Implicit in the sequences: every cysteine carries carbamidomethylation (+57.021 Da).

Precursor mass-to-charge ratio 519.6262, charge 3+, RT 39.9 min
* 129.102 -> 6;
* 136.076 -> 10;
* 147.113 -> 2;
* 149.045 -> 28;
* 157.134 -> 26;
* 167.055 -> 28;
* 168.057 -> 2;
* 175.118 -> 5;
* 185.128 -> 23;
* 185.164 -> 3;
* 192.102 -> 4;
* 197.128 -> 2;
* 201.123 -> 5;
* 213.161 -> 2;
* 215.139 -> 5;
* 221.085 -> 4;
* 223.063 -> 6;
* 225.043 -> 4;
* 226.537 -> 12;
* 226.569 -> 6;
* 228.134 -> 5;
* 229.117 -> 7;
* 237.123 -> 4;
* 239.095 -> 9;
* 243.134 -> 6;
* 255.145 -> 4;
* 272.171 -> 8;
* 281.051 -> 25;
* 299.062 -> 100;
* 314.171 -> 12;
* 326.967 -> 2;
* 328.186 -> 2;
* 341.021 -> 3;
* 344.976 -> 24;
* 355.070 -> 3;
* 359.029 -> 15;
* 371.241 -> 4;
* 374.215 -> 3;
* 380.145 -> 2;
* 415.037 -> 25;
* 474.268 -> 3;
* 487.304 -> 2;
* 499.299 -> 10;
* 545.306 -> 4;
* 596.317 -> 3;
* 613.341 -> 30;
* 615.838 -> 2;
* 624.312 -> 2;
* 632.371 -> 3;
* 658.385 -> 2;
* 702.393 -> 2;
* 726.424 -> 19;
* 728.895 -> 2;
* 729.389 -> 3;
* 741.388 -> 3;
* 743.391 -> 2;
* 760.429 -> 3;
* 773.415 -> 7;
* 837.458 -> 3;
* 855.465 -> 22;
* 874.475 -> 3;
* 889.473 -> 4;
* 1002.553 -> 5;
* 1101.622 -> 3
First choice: AGVVEVLEQGNVSKK
Reliability: good
Modified residues: none
Chemical formula: C67H117N19O23
Monoisotopic mass: 1555.8570 Da
Precursor error: -0.1 ppm
Bond coverage: 8 of 14
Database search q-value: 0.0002
Protein match: ATP synthase subunit delta, mitochondrial (FOMPIDRAFT_1021792, S8EMG6)
Position in protein: 76-90
Stretches of unproven order: A1-V3, G10-K14
Identified fragments: y1-18 (129.102) | y1 (147.113) | b3 (228.134) | y11(2+) (615.838) | y6 (632.371) | y7 (760.429) | y8 (889.473) | y9 (1002.553) | y10 (1101.622)
Likely interfering peptide: ALEINGAVPR (2+, m/z 520.30): y1 (175.118) | b2 (185.128) | y2 (272.171) | b3 (314.171) | y3 (371.241) | y5 (499.299) | y6 (613.341) | y7 (726.424) | y8 (855.465)

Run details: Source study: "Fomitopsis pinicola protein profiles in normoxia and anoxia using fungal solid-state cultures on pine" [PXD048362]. Taxon: Fomitopsis pinicola. The digestion used trypsin. The spectra were recorded on Orbitrap Exploris 480.